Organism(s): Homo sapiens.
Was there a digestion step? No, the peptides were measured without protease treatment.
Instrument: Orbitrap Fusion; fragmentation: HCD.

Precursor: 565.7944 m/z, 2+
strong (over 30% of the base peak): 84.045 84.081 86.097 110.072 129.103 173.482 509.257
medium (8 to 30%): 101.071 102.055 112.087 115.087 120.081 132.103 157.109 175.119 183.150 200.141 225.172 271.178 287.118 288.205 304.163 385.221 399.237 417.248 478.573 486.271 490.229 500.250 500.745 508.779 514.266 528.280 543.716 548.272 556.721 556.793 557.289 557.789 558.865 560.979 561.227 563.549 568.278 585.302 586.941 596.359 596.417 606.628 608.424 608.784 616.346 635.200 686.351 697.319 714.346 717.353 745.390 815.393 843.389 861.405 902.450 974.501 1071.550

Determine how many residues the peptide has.
9 amino acid residues.

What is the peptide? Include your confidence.
RLEEGEERL 99%

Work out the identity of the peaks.
84.045	imm. E-H2O
86.097	imm. L/I
102.055	imm. E
112.087	imm. R-NH3
132.103	y_1
271.178	y_2-NH3
288.205	y_2
399.237	b_3
417.248	y_3
500.250	b_8^2
528.280	b_4
556.793	precursor-H2O^2
557.289	precursor-NH3^2
557.789	precursor-NH3^2+i
568.278	b_5-NH3
585.302	b_5
686.351	a_6
697.319	b_6-NH3
714.346	b_6
815.393	a_7
843.389	b_7
861.405	y_7